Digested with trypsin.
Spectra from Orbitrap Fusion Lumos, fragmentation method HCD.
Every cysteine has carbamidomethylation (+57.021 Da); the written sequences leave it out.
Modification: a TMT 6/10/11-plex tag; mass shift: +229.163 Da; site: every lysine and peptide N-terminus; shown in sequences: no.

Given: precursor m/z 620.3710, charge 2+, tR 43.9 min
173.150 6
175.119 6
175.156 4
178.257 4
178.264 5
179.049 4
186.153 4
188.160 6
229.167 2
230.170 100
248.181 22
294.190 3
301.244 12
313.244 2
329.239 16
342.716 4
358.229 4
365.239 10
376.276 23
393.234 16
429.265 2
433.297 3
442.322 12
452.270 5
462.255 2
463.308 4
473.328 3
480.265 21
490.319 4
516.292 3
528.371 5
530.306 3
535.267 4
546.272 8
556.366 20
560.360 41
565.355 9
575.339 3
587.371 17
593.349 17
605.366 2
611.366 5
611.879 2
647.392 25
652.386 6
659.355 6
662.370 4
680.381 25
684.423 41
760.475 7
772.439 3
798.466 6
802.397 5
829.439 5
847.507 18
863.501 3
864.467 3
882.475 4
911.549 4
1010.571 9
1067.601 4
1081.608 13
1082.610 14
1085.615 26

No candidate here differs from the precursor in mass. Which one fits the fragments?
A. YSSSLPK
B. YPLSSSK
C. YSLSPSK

Candidate C: YSLSPSK.

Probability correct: 99%
Peak labels: 230.170 (whole tag), 560.360 (y3), 680.381 (b4), 647.392 (y4), 376.276 (y1), 480.265 (b2), 847.507 (y6), 593.349 (b3), 393.234 (b1), 365.239 (a1), 565.355 (a3), 760.475 (y5), 652.386 (a4), 611.366 (prec-H2O^2), 452.270 (a2), 463.308 (y2), 662.370 (b4-H2O), 864.467 (b6), 575.339 (b3-H2O), 462.255 (b2-H2O)